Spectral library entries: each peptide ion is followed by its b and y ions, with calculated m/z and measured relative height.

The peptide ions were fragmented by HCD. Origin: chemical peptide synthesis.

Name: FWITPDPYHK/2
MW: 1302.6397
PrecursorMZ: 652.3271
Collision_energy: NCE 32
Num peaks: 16
147.1128 60 y1
284.1717 199 y2
334.1550 999 b2
378.6874 46 y6++
429.2112 34 y7++
447.2350 108 y3
447.2391 108 b3
544.2878 792 y4
548.2867 55 b4
578.7929 9 y9++
659.3148 57 y5
756.3675 546 y6
857.4152 480 y7
857.4192 480 b7
970.4993 519 y8
1156.5786 25 y9

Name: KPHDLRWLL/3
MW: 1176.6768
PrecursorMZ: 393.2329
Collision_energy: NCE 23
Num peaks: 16
132.1019 664 y1
182.1106 16 b3++
226.1550 266 b2
239.6241 45 b4++
245.1860 73 y2
296.1661 12 b5++
363.2139 36 b3
374.2166 103 b6++
467.2563 235 b7++
476.7718 435 y7++
478.2408 68 b4
523.7983 999 b8++
525.2982 719 y8++
587.3664 133 y4
700.4504 99 y5
815.4774 130 y6

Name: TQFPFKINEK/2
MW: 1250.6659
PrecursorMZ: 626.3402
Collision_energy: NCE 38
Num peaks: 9
147.1128 511 y1
230.1135 999 b2
390.1983 220 y3
438.2529 152 y7++
503.2824 285 y4
631.3774 139 y5
778.4457 105 y6
875.4985 361 y7
1022.5670 151 y8

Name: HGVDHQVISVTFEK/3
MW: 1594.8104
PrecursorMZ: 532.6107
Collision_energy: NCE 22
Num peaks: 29
147.1128 64 y1
195.0876 12 b2
273.6246 78 b5++
276.1554 37 y2
337.6539 999 b6++
387.1881 975 b7++
409.1830 57 b4
412.2316 29 y7++
423.2238 37 y3
443.7301 283 b8++
487.2462 54 b9++
524.2715 106 y4
525.7951 113 y9++
546.2419 350 b5
587.3042 42 b11++
594.3246 64 y10++
623.3399 61 y5
651.8381 59 y11++
660.8384 14 b12++
674.3005 46 b6
701.3723 13 y12++
710.3719 395 y6
725.3597 44 b13++
729.8830 194 y13++
773.3689 47 b7
823.4560 613 y7
886.4530 15 b8
922.5244 346 y8
1050.5830 15 y9

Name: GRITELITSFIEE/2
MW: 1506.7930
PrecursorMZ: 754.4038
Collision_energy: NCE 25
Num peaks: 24
148.0604 195 y1
214.1299 14 b2
277.1030 778 y2
327.2139 22 b3
390.1871 408 y3
392.2398 95 b7++
428.2616 36 b4
442.7636 91 b8++
486.2797 84 b9++
537.2555 120 y4
557.3042 106 b5
559.8138 384 b10++
616.3559 302 b11++
670.3882 193 b6
680.8772 174 b12++
725.3352 174 y6
783.4723 706 b7
838.4193 37 y7
884.5200 311 b8
951.5034 13 y8
971.5520 331 b9
1118.6205 999 b10
1231.7045 980 b11
1360.7471 107 b12

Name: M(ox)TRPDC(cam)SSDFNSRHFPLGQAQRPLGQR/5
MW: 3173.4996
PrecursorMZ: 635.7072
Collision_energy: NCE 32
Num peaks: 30
175.1190 152 y1
249.0903 23 b2
389.1545 59 b6++
405.1915 45 b3
432.6706 19 b7++
440.9214 446 y12+++
463.2700 48 y8++
489.9442 54 y13+++
502.2442 20 b4
527.2993 64 y9++
555.8100 644 y10++
569.9036 44 b14+++
570.3358 80 y5
612.3520 356 y11++
616.6749 79 y16+++
618.9264 33 b15+++
654.6891 237 y17+++
660.8784 999 y12++
703.7120 294 y18+++
734.4126 56 y13++
742.0543 361 y19+++
771.0649 366 y20+++
777.3018 90 b6
785.8223 97 b13++
800.0756 186 y21+++
802.9421 34 y14++
853.4192 47 y22+++
854.3517 185 b14++
927.8859 88 b15++
1066.3928 58 b9

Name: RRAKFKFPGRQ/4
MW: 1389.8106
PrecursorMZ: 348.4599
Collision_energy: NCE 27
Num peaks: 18
147.0764 14 y1
157.1084 16 b2++
192.6269 4 b3++
229.1295 343 y4++
256.6744 13 b4++
263.1732 90 b6+++
302.6637 26 y5++
312.1960 660 b7+++
330.2086 34 b5++
344.5469 37 b8+++
360.1990 245 y3
384.2466 6 b3
394.2561 444 b6++
415.5877 14 b10+++
457.2518 999 y4
467.7903 144 b7++
604.3202 36 y5
659.4100 12 b5

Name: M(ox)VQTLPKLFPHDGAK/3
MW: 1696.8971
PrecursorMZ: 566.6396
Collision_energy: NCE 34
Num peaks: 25
138.0893 30 y3++
147.1128 473 y1
218.1499 40 y2
247.1111 118 b2
264.1323 31 y5++
275.1714 240 y3
312.6586 200 y6++
375.1697 117 b3
386.1928 33 y7++
390.1983 181 y4
506.7823 73 y9++
527.2573 257 y5
555.3087 489 y10++
589.3014 58 b5
611.8508 86 y11++
624.3100 999 y6
662.3746 107 y12++
726.4039 137 y13++
771.3784 327 y7
775.9381 77 y14++
884.4625 269 y8
927.5332 56 b8
1012.5574 63 y9
1109.6102 373 y10
1171.6544 41 b10

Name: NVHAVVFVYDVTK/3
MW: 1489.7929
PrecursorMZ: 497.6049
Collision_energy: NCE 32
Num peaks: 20
147.1128 139 y1
214.1186 15 b2
248.1605 359 y2
310.6794 8 b6++
313.1632 44 y5++
347.2289 231 y3
351.1775 187 b3
362.6974 23 y6++
422.2146 497 b4
436.2316 16 y7++
462.2558 312 y4
521.2831 768 b5
620.3515 663 b6
625.3192 999 y5
639.3481 10 y11++
724.3876 409 y6
767.4199 287 b7
866.4883 29 b8
871.4560 178 y7
970.5244 10 y8

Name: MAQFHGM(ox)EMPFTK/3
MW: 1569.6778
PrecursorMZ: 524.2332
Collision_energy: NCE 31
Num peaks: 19
147.1128 291 y1
203.0849 202 b2
248.1605 421 y2
331.1435 50 b3
395.2289 100 y3
474.6888 68 b8++
492.2816 714 y4
547.2439 382 y9++
620.7781 299 y10++
623.3221 143 y5
684.8074 138 y11++
720.3259 999 y12++
752.3647 87 y6
899.4001 60 y7
948.3702 263 b8
956.4216 333 y8
1079.4108 20 b9
1093.4805 145 y9
1240.5490 41 y10

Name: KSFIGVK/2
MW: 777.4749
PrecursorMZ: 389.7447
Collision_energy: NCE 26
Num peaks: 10
147.1128 375 y1
216.1343 20 b2
246.1812 78 y2
303.2027 200 y3
416.2867 99 y4
476.2867 95 b4
533.3082 73 b5
563.3552 258 y5
632.3766 178 b6
650.3872 999 y6

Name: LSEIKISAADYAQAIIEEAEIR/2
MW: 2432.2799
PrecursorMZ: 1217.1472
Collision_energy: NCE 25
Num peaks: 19
175.1190 216 y1
330.1660 309 b3
443.2500 280 b4
571.3450 257 b5
684.4291 999 b6
746.3679 187 y6
771.4611 195 b7
842.4982 295 b8
859.4520 211 y7
913.5353 201 b9
996.0258 456 y18++
1028.5623 459 b10
1052.5679 520 y19++
1242.6688 341 y11
1405.7322 398 y12
1520.7592 285 y13
1591.7963 563 y14
1662.8334 314 y15
1749.8654 662 y16

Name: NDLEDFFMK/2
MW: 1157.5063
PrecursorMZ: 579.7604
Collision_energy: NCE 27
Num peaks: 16
147.1128 156 y1
230.0771 757 b2
278.1533 181 y2
343.1612 332 b3
344.1622 30 y5++
425.2217 150 y3
465.2255 36 y7++
472.2038 26 b4
572.2901 212 y4
587.2308 17 b5
687.3171 454 y5
734.2991 12 b6
816.3597 999 y6
881.3676 17 b7
929.4437 807 y7
1044.4707 196 y8